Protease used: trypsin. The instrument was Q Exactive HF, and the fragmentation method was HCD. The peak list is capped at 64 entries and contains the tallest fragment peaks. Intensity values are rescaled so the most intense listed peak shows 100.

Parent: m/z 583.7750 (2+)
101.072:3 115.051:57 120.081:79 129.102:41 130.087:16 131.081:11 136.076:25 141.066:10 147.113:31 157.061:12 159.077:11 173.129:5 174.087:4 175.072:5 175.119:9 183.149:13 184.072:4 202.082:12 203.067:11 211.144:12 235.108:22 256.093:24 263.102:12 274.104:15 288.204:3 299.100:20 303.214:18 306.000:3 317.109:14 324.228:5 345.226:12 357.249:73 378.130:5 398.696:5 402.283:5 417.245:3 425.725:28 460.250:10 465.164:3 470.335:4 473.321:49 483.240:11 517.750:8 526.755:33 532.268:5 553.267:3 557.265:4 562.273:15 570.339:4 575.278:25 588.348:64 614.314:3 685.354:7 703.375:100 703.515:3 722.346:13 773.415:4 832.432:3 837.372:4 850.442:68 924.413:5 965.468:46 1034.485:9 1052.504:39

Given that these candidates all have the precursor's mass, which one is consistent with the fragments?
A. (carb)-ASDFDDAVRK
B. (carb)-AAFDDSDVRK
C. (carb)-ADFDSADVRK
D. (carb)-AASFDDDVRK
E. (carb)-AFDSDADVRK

(carb)-ASDFDDAVRK, listed as A.

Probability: 90%
Assigned peaks: 115.051 b1, 120.081 imm. F, 129.102 y1-18, 130.087 y1-17, 147.113 y1, 174.087 a2, 175.072 int(SD-28), 184.072 b2-18, 202.082 b2, 203.067 int(SD), 235.108 int(DF-28), 263.102 int(DF), 299.100 b3-18, 303.214 y2, 317.109 b3, 378.130 int(DFD), 402.283 y3, 425.725 y7^2+, 465.164 int(SDFD), 473.321 y4, 483.240 y8^2+, 517.750 y9-18^2+, 526.755 y9^2+, 570.339 y5-18, 588.348 y5, 703.375 y6, 832.432 y7-18, 850.442 y7, 965.468 y8, 1034.485 y9-18, 1052.504 y9